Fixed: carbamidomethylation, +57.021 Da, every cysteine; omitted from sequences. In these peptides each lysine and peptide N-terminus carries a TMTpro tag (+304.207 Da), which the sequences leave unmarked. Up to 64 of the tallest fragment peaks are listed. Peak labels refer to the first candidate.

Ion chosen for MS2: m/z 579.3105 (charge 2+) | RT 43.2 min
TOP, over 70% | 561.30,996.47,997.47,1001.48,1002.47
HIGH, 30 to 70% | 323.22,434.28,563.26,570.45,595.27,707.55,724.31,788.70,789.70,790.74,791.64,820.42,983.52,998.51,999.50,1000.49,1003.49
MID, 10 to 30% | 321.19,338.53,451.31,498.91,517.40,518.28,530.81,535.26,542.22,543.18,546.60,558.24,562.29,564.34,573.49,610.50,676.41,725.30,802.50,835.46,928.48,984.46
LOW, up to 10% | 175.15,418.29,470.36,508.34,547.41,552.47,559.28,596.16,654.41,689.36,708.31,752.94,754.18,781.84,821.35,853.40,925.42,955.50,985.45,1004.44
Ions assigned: [(175.15, "y1"), (321.19, "y2-17"), (434.28, "b1"), (451.31, "y3"), (535.26, "a2"), (563.26, "b2"), (564.34, "b2 13C"), (570.45, "precursor-18(2+)"), (595.27, "y5"), (596.16, "y5 13C"), (689.36, "b4-18"), (724.31, "y6"), (725.30, "y6 13C"), (802.50, "b5-18"), (820.42, "b5"), (821.35, "b5 13C"), (955.50, "a6"), (983.52, "b6"), (984.46, "b6 13C")]
Match: EEGSLYR, 0.95
Modified residues: only the fixed ones
Chemical formula: C44[13C]7H81N11[15N]2O17
Monoisotopic mass: 1156.6049 Da
Precursor error: +1.3 ppm
Share of listed intensity explained: 27%
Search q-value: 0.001
From protein: Misato mitochondrial distribution and morphology regulator 1 (Msto1, A0A8I6AIT8)
Location: 94-100
Taxon: Rattus norvegicus
Observed mass: 1156.606 Da

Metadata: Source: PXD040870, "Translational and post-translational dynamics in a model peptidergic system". Sample species: Rattus norvegicus. Proteins were proteolysed with trypsin. The instrument in this experiment was Orbitrap Fusion Lumos; ions were fragmented by CID. MS2 resolution: low (0.5 m/z tolerance).